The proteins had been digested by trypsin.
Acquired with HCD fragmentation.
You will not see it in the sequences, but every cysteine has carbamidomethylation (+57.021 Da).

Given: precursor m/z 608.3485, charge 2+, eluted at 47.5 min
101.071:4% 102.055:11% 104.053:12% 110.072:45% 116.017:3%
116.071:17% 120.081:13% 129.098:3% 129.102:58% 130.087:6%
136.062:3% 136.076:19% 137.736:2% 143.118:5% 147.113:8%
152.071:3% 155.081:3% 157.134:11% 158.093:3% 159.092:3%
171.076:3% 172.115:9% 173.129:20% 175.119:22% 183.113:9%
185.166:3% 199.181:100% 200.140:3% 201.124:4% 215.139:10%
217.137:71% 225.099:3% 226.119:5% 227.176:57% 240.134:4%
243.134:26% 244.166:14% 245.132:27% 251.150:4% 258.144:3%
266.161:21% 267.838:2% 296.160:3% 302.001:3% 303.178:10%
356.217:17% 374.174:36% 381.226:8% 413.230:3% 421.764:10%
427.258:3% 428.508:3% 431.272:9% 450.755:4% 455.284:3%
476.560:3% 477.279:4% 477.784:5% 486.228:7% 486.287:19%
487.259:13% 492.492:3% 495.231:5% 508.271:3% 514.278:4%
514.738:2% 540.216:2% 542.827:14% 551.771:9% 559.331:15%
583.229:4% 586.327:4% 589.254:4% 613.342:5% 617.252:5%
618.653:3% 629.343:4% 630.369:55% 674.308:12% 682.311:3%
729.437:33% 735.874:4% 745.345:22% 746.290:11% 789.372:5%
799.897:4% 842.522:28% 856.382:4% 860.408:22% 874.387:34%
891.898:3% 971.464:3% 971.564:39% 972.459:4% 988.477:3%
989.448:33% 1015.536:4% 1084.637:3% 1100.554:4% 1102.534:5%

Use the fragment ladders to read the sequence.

The neutral mass of the precursor (m/z 608.3485, 2+) is 1214.682 Da.

y ladder, read from the C-terminal end, beginning with water plus a proton (19.018):
y1 175.119: +156.101 = R
y2 303.178: +128.059 = Q
y3 431.272: +128.094 = K
y4 559.331: +128.059 = Q
y5 630.369: +71.038 = A
y6 729.437: +99.068 = V
y7 842.522: +113.085 = L/I
y8 971.564: +129.042 = E
Gap from the last y ion to MH+: 244.13 = a gap that may be F + P, or L/I + M (this step gives no order)

Reading from the N-terminal end, the b series starts at a proton (1.007):
b2 245.132: +244.125 = a gap that may be F + P, or L/I + M (this step gives no order)
b3 374.174: +129.042 = E
b4 487.259: +113.085 = L/I
b5 586.327: +99.068 = V

Sequence with mass gaps: <gap 244.125>ELVAQKQR. Leu and Ile weigh the same, so both are written L.

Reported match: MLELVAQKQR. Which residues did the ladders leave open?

The gap of 244.125 is ML, calculated 244.125.
Whole peptide: calculated 1214.681 Da, measured 1214.682.

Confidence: confident
Identified fragments: 101.071 = imm. Q; 102.055 = imm. E; 104.053 = imm. M; 158.093 = y1-NH3; 175.119 = y1; 217.137 = a2; 245.132 = b2; 303.178 = y2; 356.217 = internal LEL; 374.174 = b3; 421.764 = y7++; 431.272 = y3; 455.284 = internal LELV; 477.279 = y8-H2O++; 486.287 = y8++; 487.259 = b4; 542.827 = y9++; 559.331 = y4; 586.327 = b5; 613.342 = y5-NH3; 630.369 = y5; 729.437 = y6; 842.522 = y7; 971.564 = y8